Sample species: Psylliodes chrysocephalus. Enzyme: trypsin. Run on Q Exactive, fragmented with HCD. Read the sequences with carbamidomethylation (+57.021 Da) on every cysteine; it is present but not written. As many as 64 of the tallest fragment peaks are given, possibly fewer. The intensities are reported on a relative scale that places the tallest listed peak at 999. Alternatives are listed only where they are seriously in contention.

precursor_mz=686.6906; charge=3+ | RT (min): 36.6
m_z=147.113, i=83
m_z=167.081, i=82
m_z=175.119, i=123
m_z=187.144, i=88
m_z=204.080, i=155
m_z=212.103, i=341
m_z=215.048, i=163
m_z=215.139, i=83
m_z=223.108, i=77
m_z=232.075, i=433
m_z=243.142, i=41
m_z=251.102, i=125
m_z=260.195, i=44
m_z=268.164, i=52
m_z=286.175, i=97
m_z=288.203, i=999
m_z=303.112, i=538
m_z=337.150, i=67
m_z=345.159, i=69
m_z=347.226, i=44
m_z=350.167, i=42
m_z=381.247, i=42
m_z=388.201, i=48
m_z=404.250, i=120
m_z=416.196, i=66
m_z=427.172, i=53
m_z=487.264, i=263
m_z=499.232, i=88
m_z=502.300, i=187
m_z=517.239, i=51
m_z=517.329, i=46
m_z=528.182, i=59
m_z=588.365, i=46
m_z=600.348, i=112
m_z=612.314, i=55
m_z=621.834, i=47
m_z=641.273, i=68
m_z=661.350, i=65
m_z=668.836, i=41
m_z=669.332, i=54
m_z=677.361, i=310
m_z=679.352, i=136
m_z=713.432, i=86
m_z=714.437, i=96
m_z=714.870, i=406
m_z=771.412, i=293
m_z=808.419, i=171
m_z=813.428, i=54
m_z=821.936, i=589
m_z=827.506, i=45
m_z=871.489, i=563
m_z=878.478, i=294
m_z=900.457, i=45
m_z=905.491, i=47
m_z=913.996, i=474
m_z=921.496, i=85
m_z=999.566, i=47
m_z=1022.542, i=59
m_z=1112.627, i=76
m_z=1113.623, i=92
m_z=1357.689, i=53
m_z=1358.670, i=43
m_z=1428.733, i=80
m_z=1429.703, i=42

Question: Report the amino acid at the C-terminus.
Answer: Lysine [K].

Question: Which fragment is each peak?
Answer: y1 (147.113), LT-CO internal (187.144), a2 (204.080), LT internal (215.139), b2 (232.075), y2 (260.195), y6-NH3++ (286.175), b3 (303.112), CAL internal (345.159), y3 (347.226), a4 (388.201), y4 (404.250), b4 (416.196), b5-H2O (499.232), b5 (517.239), y5 (517.329), y6 (588.365), b6-H2O (612.314), y12++ (621.834), y13++ (679.352), y14++ (714.870), y15++ (771.412), y16-NH3++ (813.428), y16++ (821.936), y9 (871.489), y17++ (878.478), y18++ (913.996), y11 (1113.623), y13 (1357.689), y14 (1428.733)

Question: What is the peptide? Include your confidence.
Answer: ACALTIADENKPGEAIGSIK 0.99

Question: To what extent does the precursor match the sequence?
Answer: Calc. m/z 686.6894, error +1.8 ppm.

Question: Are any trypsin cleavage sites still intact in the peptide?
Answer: No.

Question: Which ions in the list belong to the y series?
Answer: y1, y2, y3, y4, y5, y6, y9, y11, y12, y13, y14, y15, y16, y17 and y18.

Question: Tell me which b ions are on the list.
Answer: b2, b3, b4 and b5.